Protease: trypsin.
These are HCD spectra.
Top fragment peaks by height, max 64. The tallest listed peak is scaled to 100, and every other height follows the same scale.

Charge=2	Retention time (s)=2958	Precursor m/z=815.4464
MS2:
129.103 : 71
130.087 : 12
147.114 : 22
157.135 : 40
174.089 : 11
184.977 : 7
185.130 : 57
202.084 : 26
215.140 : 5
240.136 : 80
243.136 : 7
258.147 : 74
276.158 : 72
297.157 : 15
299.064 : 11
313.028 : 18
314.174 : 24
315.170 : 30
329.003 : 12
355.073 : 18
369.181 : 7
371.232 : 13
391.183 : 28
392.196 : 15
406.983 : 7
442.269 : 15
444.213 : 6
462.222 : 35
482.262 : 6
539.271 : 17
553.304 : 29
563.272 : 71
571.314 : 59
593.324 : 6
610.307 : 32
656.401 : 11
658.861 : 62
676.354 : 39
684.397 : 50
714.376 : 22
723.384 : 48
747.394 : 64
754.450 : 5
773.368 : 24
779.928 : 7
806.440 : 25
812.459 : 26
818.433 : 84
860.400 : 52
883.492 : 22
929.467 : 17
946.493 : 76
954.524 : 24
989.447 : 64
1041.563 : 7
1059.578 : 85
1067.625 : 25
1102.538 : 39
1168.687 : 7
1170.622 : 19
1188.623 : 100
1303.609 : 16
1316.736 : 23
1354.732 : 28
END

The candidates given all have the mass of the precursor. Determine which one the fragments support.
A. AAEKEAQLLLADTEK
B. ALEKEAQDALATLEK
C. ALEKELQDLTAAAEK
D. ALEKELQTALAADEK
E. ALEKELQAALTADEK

ALEKELQAALTADEK, option E.

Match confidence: 0.99
Assigned peaks: 129.103 y1-H2O; 130.087 y1-NH3; 147.114 y1; 157.135 a2; 185.130 b2; 215.140 internal LT; 243.136 internal LE; 258.147 y2-H2O; 276.158 y2; 314.174 b3; 371.232 internal LEK; 391.183 y3; 442.269 b4; 444.213 y4-H2O; 462.222 y4; 553.304 b5-H2O; 563.272 y5; 571.314 b5; 656.401 a6; 658.861 y12++; 676.354 y6; 684.397 b6; 714.376 y13-H2O++; 723.384 y13++; 747.394 y7; 779.928 y14++; 806.440 p-H2O++; 812.459 b7; 818.433 y8; 883.492 b8; 929.467 y9-NH3; 946.493 y9; 1041.563 y10-H2O; 1059.578 y10; 1067.625 b10; 1188.623 y11; 1354.732 b13